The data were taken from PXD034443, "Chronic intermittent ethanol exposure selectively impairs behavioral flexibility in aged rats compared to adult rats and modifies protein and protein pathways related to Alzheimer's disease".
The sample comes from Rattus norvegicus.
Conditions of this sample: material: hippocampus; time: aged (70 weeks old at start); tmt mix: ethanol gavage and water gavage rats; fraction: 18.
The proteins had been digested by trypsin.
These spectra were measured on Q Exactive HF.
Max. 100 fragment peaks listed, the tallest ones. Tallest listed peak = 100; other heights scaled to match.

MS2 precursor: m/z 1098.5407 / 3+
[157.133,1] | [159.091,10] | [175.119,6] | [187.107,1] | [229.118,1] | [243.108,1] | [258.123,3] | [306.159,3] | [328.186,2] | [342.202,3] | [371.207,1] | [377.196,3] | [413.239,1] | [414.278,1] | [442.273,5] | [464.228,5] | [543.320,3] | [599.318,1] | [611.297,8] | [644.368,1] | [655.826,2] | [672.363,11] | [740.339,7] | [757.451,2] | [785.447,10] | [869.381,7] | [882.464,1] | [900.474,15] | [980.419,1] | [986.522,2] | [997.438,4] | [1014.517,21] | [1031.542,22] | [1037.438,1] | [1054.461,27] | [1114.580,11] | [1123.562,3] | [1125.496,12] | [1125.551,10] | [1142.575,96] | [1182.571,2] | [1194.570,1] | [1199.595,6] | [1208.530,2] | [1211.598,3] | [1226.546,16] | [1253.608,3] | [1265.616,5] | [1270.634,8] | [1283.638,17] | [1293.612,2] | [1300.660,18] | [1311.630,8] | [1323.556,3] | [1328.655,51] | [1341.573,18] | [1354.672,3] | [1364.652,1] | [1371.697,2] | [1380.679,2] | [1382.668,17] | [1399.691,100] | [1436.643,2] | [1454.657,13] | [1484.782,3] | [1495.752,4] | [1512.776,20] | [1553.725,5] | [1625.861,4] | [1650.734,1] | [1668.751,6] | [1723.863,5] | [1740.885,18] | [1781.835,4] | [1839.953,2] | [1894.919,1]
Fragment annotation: 175.119 is y1 +R, 306.159 is y2 +M, 377.196 is y3 +A, 464.228 is y4 +S, 611.297 is y5 +F, 740.339 is y6 +E, 869.381 is y7 +E, 997.438 is y8 +Q, 1054.461 is y9 +G, 1125.496 is y10 +A, 1226.546 is y11 +T, 1341.573 is y12 +D, 1454.657 is y13 +L, 1553.725 is y14 +V, 1668.751 is y15 +D, 1781.835 is y16 +L, 1894.919 is y17 +I, 1311.630 is y23^2, 442.273 is b1 +[TMTpro]-H, 543.320 is b2 +T, 672.363 is b3 +E, 785.447 is b4 +I, 900.474 is b5 +D, 1014.517 is b6 +N, 1142.575 is b7 +Q, 1328.655 is b8 +W, 1399.691 is b9 +A, 1512.776 is b10 +I, 1625.861 is b11 +L, 1740.885 is b12 +D, 1839.953 is b13 +V, 980.419 is y8-NH3, 1037.438 is y9-NH3, 1208.530 is y11-H2O, 1323.556 is y12-H2O, 1436.643 is y13-H2O, 1650.734 is y15-H2O, 882.464 is b5-H2O, 1125.551 is b7-NH3, 655.826 is b8-H2O^2, 1382.668 is b9-NH3, 1495.752 is b10-NH3, 1723.863 is b12-NH3, 414.278 is a1, 644.368 is a3, 757.451 is a4, 986.522 is a6, 1114.580 is a7, 1300.660 is a8, 1371.697 is a9, 1484.782 is a10, 229.118 is int ID, 243.108 is int NQ, 258.123 is int WA, 328.186 is int LDV, 342.202 is int ILD, 371.207 is int WAI, 413.239 is int AILD, 159.091 is imm(W)
Candidate peptides: {"[TMTpro]-HTEIDNQWAILDVLDTAGQEEFSAMR": "99%"}
Elemental formula: C137[13C]7H222N36[15N]2O48S | Calculated mass: 3292.5995 Da | Bond coverage: 25 of 25 | Organism: Rattus norvegicus | Precursor neutral mass: 3292.600 Da | Order not fixed by the main ion series: none